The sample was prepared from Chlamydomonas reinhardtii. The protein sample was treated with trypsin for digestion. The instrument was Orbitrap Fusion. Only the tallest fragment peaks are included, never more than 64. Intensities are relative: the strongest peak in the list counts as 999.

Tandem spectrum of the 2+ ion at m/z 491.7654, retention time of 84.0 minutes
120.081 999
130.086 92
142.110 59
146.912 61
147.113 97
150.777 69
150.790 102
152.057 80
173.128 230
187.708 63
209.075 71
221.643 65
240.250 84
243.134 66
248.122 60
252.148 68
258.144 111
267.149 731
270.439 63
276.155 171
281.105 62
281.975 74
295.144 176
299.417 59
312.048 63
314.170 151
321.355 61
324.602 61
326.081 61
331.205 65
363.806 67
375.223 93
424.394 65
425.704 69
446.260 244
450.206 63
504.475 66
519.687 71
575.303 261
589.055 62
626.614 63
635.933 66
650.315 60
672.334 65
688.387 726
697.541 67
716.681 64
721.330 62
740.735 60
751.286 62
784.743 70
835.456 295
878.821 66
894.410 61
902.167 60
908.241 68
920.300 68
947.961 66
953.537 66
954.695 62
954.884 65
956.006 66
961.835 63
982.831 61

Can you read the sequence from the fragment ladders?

A neutral mass of 981.516 Da follows from the precursor at m/z 491.7654 with charge 2+.

In the y series, reading runs from the C-terminus and begins at water plus a proton (19.018):
y1 147.113: +128.095 = K
y2 276.155: +129.042 = E
y3 375.223: +99.068 = V
y4 446.260: +71.037 = A
y5 575.303: +129.043 = E
y6 688.387: +113.084 = L/I
y7 835.456: +147.069 = F
From: last y ion; to: whole peptide (MH+); difference: 147.07 = F

Assigned peptide FFLEAVEK, theoretical mass 981.517 Da. The masses do not tell L from I, so that choice is not read from the ladders.

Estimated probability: 99%
Marked peaks: 120.081 = F immonium | 267.149 = a2 | 688.387 = y6 | 835.456 = y7 | 575.303 = y5 | 446.260 = y4 | 295.144 = b2 | 276.155 = y2 | 314.170 = int. LEA | 258.144 = y2-H2O | 147.113 = y1 | 375.223 = y3 | 130.086 = y1-NH3 | 243.134 = int. LE